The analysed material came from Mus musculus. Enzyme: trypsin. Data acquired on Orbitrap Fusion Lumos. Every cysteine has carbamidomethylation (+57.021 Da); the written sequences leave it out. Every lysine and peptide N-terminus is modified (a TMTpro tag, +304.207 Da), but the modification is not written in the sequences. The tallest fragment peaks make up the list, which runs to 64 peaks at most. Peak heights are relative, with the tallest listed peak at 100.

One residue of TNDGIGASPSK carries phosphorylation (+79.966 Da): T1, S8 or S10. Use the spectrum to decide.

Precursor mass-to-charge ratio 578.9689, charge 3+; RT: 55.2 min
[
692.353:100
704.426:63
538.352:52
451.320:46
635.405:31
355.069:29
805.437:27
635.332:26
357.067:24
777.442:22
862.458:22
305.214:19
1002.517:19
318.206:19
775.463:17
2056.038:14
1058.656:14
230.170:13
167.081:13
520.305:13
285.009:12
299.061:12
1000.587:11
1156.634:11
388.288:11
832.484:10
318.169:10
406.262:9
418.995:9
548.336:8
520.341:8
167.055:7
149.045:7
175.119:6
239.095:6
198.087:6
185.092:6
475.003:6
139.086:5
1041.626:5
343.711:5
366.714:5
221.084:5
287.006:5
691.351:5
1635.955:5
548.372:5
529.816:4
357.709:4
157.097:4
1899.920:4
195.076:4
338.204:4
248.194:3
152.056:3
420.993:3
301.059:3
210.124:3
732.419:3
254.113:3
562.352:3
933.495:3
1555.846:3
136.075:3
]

Checked against y3++ at 318.206, y2 at 538.352 and y3 at 635.405: S8 fits, no fit for S10. Placement on S8 fits b3 at 635.332, b4 at 692.353 and b5 at 805.437; placement on T1 does not. It is on S8, making the peptide TNDGIGAS[+79.9663]PSK.

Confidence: almost certain, 99%
Fragment ions:
157.097 int(PS-CO)
167.081 int(PS-H2O)
185.092 int(PS)
305.214 tag ion
318.206 y3++
406.262 b1
451.320 y1
520.305 b2
520.341 y2-H2O
538.352 y2
635.332 b3
635.405 y3
692.353 b4
704.426 y4-H3PO4
775.463 y5-H3PO4
777.442 a5
805.437 b5
832.484 y6-H3PO4
862.458 b6
933.495 b7
1002.517 b8-H3PO4